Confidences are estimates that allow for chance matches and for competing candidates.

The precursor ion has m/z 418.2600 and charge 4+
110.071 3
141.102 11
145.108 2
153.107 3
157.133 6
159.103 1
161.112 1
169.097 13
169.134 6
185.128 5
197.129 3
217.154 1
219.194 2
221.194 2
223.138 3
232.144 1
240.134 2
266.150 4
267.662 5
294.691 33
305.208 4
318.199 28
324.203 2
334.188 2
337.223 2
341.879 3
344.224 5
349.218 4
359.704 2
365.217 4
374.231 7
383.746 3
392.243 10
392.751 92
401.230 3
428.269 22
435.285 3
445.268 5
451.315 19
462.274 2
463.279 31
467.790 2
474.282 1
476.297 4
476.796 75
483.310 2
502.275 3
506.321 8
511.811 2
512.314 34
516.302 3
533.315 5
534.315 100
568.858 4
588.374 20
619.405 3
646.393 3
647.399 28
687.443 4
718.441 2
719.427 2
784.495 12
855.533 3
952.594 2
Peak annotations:
- y1 +K(+304.21), 451.32
- y2 +H, 588.37
- y2^2, 294.69
- y3 +V, 687.44
- y3^2, 344.22
- y4 +P, 784.50
- y4^2, 392.75
- y5 +A, 855.53
- y5^2, 428.27
- y6 +P, 952.59
- y6^2, 476.80
- y6^3, 318.20
- y7^2 +A, 512.31
- y7^3, 341.88
- y8^2 +I, 568.86
- b1 +(+304.21)-S, 392.24
- b2 +A, 463.28
- b3 +A, 534.32
- b4 +I, 647.40
- b5 +A, 718.44
- b2-H2O, 445.27
- b3-H2O, 516.30
- a2, 435.29
- a3, 506.32
- a4, 619.41
- int. AP-CO, 141.10
- int. AI-CO, 157.13
- int. AP, 169.10
- int. PV-CO, 169.13
- int. AI, 185.13
- int. PV, 197.13
- int. APA, 240.13
- int. PAP, 266.15
- int. PVH, 334.19
- int. PAPV, 365.22
- int. PAPVH, 502.28
- imm. H, 110.07
Proposed peptides: {"(+304.21)-SAAIAPAPVHK(+304.21)": "99%"}
PTMs: an iTRAQ 8-plex tag on the N-terminus and an iTRAQ 8-plex tag on K11; Monoisotopic mass: 1669.0136 Da; Precursor error: -1.6 ppm; Matched intensity: 90%; Cleavages seen: 10 of 10; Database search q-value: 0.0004

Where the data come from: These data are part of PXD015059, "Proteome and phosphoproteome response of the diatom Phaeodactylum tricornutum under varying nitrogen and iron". The analysed material came from Phaeodactylum tricornutum. Sample details: material: cells. Enzymatic digestion was performed using trypsin. Instrument used: LTQ Orbitrap Velos.